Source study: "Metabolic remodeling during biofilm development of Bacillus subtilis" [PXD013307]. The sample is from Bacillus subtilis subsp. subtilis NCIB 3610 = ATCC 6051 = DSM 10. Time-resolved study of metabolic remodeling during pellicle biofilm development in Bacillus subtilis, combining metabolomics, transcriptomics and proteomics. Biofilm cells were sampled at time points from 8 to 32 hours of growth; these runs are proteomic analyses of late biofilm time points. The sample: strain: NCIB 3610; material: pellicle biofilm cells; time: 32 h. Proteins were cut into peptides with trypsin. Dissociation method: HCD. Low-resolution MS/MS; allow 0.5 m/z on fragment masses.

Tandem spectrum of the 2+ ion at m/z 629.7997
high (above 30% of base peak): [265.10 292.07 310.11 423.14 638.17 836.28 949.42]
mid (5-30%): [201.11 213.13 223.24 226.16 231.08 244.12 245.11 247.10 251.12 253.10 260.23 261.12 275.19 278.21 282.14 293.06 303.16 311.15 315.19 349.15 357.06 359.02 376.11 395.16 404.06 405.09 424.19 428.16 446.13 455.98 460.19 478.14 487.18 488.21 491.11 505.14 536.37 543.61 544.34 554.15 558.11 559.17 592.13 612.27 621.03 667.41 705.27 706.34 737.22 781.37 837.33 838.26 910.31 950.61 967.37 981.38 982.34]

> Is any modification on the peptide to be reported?
No, none to report.

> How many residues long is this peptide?
The peptide has 11 residues.

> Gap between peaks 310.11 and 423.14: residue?
The spacing of 113.03 matches leucine or isoleucine (L/I), whose residue mass is 113.08.

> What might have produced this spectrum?
- GDHLMINEAMK, secure

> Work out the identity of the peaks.
y2-18 = 260.23, y2 = 278.21, a3 = 282.14, b3-18 = 292.07, b3 = 310.11, y3 = 349.15, a4 = 395.16, b4-18 = 405.09, b4 = 423.14, b4 isotope = 424.19, y4-18 = 460.19, y4 = 478.14, b5 = 554.15, y5 = 592.13, parent-18^2 = 621.03, b6 = 667.41, y6 = 705.27, y6 isotope = 706.34, b7 = 781.37, y7 = 836.28, y7 isotope = 837.33, b8 = 910.31, y8 = 949.42, y8 isotope = 950.61, b9 = 981.38, b9 isotope = 982.34

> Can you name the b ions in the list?
b3, b4, b5, b6, b7, b8 and b9.

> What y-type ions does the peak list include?
y2, y3, y4, y5, y6, y7 and y8.